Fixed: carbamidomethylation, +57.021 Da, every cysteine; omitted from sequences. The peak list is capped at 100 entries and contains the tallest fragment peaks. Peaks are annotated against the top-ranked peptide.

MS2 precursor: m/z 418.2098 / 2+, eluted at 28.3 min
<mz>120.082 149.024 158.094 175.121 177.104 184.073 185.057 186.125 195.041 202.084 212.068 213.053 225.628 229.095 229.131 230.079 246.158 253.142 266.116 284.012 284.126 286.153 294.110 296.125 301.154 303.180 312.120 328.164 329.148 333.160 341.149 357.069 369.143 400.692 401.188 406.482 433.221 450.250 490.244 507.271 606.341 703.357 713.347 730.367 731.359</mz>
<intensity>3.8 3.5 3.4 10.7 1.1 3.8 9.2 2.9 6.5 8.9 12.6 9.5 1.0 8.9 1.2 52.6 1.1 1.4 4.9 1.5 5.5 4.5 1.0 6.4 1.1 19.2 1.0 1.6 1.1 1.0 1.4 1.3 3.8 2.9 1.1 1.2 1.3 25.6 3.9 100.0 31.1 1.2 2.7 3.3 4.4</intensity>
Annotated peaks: [(120.082, "imm. F"), (158.094, "y1-NH3"), (175.121, "y1"), (202.084, "a2"), (212.068, "b2-H2O"), (213.053, "b2-NH3"), (225.628, "y4²⁺"), (229.131, "y2-NH3"), (230.079, "b2"), (246.158, "y2"), (286.153, "y3-NH3"), (301.154, "a3"), (303.180, "y3"), (312.120, "b3-NH3"), (329.148, "b3"), (333.160, "GFGA internal"), (369.143, "b4-NH3"), (433.221, "y4-NH3"), (450.250, "y4"), (490.244, "y5-NH3"), (507.271, "y5"), (606.341, "y6"), (703.357, "y7-NH3")]
Proposed peptides:
* N[Deamidated]NVGFGAR: 0.80
* NN[Deamidated]VGFGAR: 0.15
The peaks do not settle the modification site.
From protein: Tigger transposable element-derived protein 3 (TIGD3, Q6B0B8)
Protein positions: 131-138
Organism: Homo sapiens
Observed mass: 834.405 Da

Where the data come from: Sample organism: Homo sapiens. Enzymatic digestion was performed using trypsin. Method used for fragmentation: HCD.